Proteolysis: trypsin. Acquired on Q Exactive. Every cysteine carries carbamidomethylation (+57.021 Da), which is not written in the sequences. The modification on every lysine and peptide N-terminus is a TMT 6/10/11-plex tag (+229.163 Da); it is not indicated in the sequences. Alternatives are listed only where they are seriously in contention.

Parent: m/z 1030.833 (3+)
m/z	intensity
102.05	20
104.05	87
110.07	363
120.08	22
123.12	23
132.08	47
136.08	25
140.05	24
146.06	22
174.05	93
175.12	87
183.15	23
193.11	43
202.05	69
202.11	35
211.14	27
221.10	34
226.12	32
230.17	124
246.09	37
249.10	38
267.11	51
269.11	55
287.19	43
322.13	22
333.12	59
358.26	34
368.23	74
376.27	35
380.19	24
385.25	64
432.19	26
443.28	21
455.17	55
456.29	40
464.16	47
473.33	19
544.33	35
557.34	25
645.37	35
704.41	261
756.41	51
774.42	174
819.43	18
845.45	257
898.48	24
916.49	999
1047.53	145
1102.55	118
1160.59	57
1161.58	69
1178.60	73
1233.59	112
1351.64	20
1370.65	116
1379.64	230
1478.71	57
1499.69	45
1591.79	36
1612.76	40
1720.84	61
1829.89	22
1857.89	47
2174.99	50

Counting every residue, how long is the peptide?
26 residues in total.

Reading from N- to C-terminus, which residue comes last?
It is arginine (R).

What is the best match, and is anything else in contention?
GVGTTEAAM[+15.9949]NW[+15.9949]VLEHMADPDFTAPLR
Reliability: secure

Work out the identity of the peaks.
* 175.12 = y1
* 385.25 = y3
* 456.29 = y4
* 557.34 = y5
* 704.41 = y6
* 819.43 = y7
* 1102.55 = y10
* 1233.59 = y11
* 1370.65 = y12
* 1499.69 = y13
* 1612.76 = y14
* 287.19 = b1
* 443.28 = b3
* 544.33 = b4
* 645.37 = b5
* 774.42 = b6
* 845.45 = b7
* 916.49 = b8
* 1379.64 = b11
* 1478.71 = b12
* 1591.79 = b13
* 1720.84 = b14
* 1857.89 = b15
* 2174.99 = b18
* 368.23 = y3-NH3
* 756.41 = b6-H2O
* 898.48 = b8-H2O
* 358.26 = a2
* 1351.64 = a11
* 1829.89 = a15
* 183.15 = int. PL-CO
* 211.14 = int. PL
* 249.10 = int. EH-H2O
* 267.11 = int. EH
* 269.11 = int. HM
* 380.19 = int. LEH
* 455.17 = int. HMAD
* 464.16 = int. M[+15.9949]NW[+15.9949]
* 102.05 = imm(E)
* 104.05 = imm(M)
* 110.07 = imm(H)
* 120.08 = imm(F)
* 230.17 = tag ion

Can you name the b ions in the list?
b1, b3, b4, b5, b6, b7, b8, b11, b12, b13, b14, b15 and b18.

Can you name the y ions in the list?
y1, y3, y4, y5, y6, y7, y10, y11, y12, y13 and y14.

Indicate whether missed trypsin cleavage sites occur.
Zero.